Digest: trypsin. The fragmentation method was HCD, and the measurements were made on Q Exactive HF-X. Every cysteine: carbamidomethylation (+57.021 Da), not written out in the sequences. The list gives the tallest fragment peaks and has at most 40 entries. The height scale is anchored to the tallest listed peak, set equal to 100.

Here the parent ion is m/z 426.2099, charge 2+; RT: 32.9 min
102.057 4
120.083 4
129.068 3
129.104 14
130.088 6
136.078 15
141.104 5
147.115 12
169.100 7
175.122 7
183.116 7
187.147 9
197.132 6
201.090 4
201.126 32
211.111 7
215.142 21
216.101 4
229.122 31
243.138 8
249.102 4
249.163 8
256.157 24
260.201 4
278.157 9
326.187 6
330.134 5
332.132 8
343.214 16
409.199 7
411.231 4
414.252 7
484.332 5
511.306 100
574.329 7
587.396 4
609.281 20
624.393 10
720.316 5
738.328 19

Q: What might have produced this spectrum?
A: IEAEMMK
Confidence: 99%

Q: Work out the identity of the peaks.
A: 102.057 -> imm(E); 129.104 -> y1-H2O; 130.088 -> y1-NH3; 147.115 -> y1; 215.142 -> a2; 243.138 -> b2; 278.157 -> y2; 330.134 -> internal EAE; 332.132 -> internal AEM; 409.199 -> y3; 609.281 -> y5; 720.316 -> y6-H2O; 738.328 -> y6